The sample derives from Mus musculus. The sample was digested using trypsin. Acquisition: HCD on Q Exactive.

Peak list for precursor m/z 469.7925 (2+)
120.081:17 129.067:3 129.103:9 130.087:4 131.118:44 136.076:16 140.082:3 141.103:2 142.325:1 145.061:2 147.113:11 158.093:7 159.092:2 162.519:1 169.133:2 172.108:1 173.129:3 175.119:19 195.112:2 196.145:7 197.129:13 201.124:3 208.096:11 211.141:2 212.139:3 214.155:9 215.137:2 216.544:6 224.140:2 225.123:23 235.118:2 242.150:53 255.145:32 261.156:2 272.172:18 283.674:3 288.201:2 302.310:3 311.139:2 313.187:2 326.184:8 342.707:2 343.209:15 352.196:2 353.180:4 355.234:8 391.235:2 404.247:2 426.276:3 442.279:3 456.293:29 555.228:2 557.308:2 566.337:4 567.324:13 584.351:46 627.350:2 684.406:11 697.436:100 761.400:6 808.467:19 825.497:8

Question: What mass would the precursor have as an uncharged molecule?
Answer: By the relation M = (m/z − 1.00728) × 2, M is 937.570 Da.

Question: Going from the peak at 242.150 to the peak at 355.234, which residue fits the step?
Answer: Measured gap 113.084 versus residue mass 113.084: a match to leucine or isoleucine (L/I).

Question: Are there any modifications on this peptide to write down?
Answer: No.

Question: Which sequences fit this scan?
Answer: LQIQLAPR [0.99]

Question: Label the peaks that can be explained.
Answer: 158.093 (y(1)-NH3) | 175.119 (y(1)) | 214.155 (a(2)) | 224.140 (b(2)-H2O) | 225.123 (b(2)-NH3) | 242.150 (b(2)) | 255.145 (y(2)-NH3) | 272.172 (y(2)) | 313.187 (QLA internal) | 326.184 (y(3)-NH3) | 343.209 (y(3)) | 355.234 (b(3)) | 456.293 (y(4)) | 567.324 (y(5)-NH3) | 584.351 (y(5)) | 697.436 (y(6)) | 808.467 (y(7)-NH3) | 825.497 (y(7))